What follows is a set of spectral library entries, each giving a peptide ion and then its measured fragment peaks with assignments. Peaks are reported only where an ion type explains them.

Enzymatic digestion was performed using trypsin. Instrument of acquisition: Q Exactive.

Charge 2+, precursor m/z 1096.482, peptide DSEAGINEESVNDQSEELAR
[175.119,135] (y(1)),[203.069,84] (b(2)),[246.157,176] (y(2)),[314.099,161] (b(3)-H2O),
[332.110,155] (b(3)),[359.241,111] (y(3)),[373.135,137] (internal NEE),[460.171,417] (b(5)),
[488.284,150] (y(4)),[617.325,111] (y(5)),[832.415,377] (y(7)),[1061.488,618] (y(9)),
[1160.563,190] (y(10)),[1247.583,718] (y(11)),[1376.630,545] (y(12)),[1505.683,185] (y(13)),
[1602.695,182] (y(14)-NH3),[1619.722,999] (y(14)),[1789.816,185] (y(16))
Est. probability: 99%

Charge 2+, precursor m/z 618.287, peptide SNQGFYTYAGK
[202.082,530] (b(2)),[204.135,894] (y(2)),[275.172,508] (y(3)),[313.115,436] (b(3)-NH3),
[438.234,410] (y(4)),[539.283,383] (y(5)),[702.348,917] (y(6)),[906.432,999] (y(8))
Est. probability: 99%

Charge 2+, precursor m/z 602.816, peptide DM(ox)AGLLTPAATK
[155.082,42] (internal AT-H2O),[169.098,44] (internal PA),[173.092,46] (internal AT),[199.072,228] (b(2)-CH4SO),
[199.108,55] (internal TP),[215.139,42] (internal LT),[219.080,37] (internal M(ox)A),[230.149,41] (y(2)-H2O),
[240.135,139] (internal PAA),[242.151,36] (internal AGL),[248.161,195] (y(2)),[263.070,840] (b(2)),
[270.109,159] (b(3)-CH4SO),[319.198,219] (y(3)),[327.132,59] (b(4)-CH4SO),[334.107,227] (b(3)),
[341.182,168] (internal TPAA),[385.247,39] (internal GLLT),[391.129,266] (b(4)),[469.280,60] (y(5)-H2O),
[476.216,48] (a(5)),[487.289,999] (y(5)),[504.215,44] (b(5)),[570.326,40] (y(6)-H2O),
[588.340,434] (y(6)),[683.405,55] (y(7)-H2O),[701.424,387] (y(7)),[814.510,180] (y(8)),
[871.529,394] (y(9)),[942.565,486] (y(10))
Est. probability: 99%